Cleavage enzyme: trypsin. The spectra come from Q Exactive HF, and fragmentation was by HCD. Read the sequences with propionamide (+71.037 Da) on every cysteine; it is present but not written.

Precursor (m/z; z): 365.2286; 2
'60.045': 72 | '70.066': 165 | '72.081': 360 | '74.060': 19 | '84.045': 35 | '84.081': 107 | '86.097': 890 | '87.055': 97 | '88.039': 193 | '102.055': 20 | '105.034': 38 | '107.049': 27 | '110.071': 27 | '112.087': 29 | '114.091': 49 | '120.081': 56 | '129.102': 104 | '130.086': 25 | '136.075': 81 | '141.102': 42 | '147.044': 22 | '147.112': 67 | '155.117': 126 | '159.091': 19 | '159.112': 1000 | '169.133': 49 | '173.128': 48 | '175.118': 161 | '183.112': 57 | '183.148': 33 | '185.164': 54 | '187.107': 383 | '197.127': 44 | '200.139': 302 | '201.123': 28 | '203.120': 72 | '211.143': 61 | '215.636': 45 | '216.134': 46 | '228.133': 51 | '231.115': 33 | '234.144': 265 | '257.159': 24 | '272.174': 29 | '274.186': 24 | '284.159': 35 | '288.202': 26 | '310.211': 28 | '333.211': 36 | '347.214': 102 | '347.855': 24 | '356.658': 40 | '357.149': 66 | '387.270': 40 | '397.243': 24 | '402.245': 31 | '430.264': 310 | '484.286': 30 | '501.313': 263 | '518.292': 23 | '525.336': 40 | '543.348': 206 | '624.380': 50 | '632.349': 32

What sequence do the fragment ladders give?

Precursor at m/z 365.2286 and 2+, hence neutral mass 728.443 Da.

Reading the y ions from the C-terminus, with water plus a proton (19.018) as the start:
y1 147.112: +128.094 = K
y2 234.144: +87.032 = S
y3 333.211: +99.067 = V
y4 430.264: +97.053 = P
y5 543.348: +113.084 = L/I
From the final y ion to the full peptide (MH+): 186.10 = perhaps S + V (order unknown)

b fragments, read from the N-terminus, starting with one proton (1.007):
b2 187.107: +186.100 = perhaps S + V (order unknown)
b4 397.243: +210.136 = perhaps L/I + P (order unknown)
The last b ion falls 314.20 short of MH+ minus water, which corresponds to a stretch of undetermined residues

Partial sequence: <gap 186.100>LPVSK. Each L may be isoleucine.

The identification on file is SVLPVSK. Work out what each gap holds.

- SV: calculated 186.100, observed 186.100
The whole peptide comes to 728.443 Da, against 728.443 measured.

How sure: 99%
Fragment ions: a1 (60.05); imm. P (70.07); imm. V (72.08); imm. K-NH3 (84.08); imm. L/I (86.10); y1-H2O (129.10); y1-NH3 (130.09); y1 (147.11); a2 (159.11); PV-CO internal (169.13); LP-CO internal (183.15); b2 (187.11); PV internal (197.13); LP internal (211.14); y4²⁺ (215.64); y2-H2O (216.13); y2 (234.14); y5²⁺ (272.17); PVS internal (284.16); VLP internal (310.21); y3 (333.21); b4 (397.24); y4 (430.26); y5-H2O (525.34); y5 (543.35)